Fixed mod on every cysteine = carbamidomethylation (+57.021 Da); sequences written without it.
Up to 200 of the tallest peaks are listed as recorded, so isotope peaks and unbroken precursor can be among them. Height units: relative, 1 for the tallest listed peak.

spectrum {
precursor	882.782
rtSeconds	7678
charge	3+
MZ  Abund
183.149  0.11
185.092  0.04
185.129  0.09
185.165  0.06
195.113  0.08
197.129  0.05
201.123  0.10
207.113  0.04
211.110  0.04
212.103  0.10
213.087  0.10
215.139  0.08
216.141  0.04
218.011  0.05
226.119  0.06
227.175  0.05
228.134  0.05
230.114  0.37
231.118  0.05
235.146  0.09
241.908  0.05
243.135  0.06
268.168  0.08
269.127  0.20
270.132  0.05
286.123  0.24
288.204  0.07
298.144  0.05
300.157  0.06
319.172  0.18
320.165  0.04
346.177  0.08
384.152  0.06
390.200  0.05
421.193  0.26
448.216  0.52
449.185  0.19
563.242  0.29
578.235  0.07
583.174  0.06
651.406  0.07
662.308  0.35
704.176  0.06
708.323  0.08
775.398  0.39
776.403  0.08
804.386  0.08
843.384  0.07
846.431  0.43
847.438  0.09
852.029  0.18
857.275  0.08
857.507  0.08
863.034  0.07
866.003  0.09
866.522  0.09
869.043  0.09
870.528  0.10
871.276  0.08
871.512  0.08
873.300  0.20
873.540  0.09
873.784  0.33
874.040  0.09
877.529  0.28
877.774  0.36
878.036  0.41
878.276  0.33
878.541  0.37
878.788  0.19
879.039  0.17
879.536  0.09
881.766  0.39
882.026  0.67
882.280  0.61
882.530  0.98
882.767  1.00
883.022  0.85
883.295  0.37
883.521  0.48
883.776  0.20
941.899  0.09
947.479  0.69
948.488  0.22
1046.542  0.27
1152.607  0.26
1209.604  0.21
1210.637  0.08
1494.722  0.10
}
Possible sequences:
#1 AIFPNPNGDLLPGMYVTALVDEGSR - fairly high, 90%
Modified residues: none
Calculated monoisotopic mass: 2645.3159 Da
Share of listed intensity explained: 27%
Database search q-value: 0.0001
Observed mass: 2645.324 Da
Order not shown by the fragments: A1-I2, F3-L11, P12-M14, G23-R25
Peak annotations:
b2 185.129
int LPG 268.168
int PGM 286.123
y3 319.172
int PNGD 384.152
y4 448.216
int PGMY 449.185
y5 563.242
y6 662.308
y7 775.398
y7 isotope 776.403
y8 846.431
y8 isotope 847.438
y9 947.479
y9 isotope 948.488
y10 1046.542
b11 1152.607
y11 1209.604
y14 1494.722

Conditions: Recorded for this sample: organism: Escherichia coli prey with Bdellovibrio bacteriovorus predator; strain: B. bacteriovorus HD100 Δbd0875 on E. coli S17-1; material: empty bdelloplasts enriched by Percoll gradient; genotype: predator deletion of bd0875 (MIDAS adhesin). The protein sample was treated with trypsin for digestion. Acquisition: HCD on Q Exactive.